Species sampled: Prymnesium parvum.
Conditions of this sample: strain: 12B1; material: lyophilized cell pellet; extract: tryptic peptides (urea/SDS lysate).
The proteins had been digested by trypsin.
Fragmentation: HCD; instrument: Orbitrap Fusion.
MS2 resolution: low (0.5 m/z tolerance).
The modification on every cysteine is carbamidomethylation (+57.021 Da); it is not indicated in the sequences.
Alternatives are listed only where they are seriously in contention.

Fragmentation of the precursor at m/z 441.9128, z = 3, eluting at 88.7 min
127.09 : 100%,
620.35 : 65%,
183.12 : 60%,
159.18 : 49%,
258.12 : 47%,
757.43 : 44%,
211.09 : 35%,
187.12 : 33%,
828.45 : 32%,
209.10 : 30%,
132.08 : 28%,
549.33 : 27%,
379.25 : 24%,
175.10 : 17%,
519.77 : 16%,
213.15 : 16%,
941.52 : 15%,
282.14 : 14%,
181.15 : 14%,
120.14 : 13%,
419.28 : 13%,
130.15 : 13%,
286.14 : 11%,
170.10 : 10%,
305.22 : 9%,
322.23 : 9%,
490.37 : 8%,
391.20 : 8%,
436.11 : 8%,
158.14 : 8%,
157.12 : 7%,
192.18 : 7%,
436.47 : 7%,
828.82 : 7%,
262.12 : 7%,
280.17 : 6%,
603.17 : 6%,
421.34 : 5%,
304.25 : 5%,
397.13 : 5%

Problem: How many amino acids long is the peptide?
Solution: 11 residues.

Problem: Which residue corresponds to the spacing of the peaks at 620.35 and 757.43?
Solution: Taking the difference yields 137.08, in agreement with histidine (H), residue mass 137.06.

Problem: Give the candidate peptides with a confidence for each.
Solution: VWPLAHAINFR
How sure: very strong, 99%

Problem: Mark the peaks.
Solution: 175.10 -> y1, 322.23 -> y2, 549.33 -> y4, 620.35 -> y5, 757.43 -> y6, 828.45 -> y7, 941.52 -> y8, 519.77 -> y9^2+, 286.14 -> b2, 192.18 -> b3^2+, 157.12 -> y1-H2O, 158.14 -> y1-NH3, 304.25 -> y2-H2O, 305.22 -> y2-NH3, 419.28 -> y3-NH3, 258.12 -> a2, 379.25 -> y6^2+ or b7-H2O^2+, 120.14 -> imm. F, 159.18 -> imm. W

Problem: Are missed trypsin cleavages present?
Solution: It has none.

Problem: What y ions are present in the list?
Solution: y1, y2, y4, y5, y6, y7, y8 and y9.

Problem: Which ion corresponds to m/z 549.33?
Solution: m/z: 549.33 | Ion: y4 | Description: the last 4 residues (INFR), charge 1+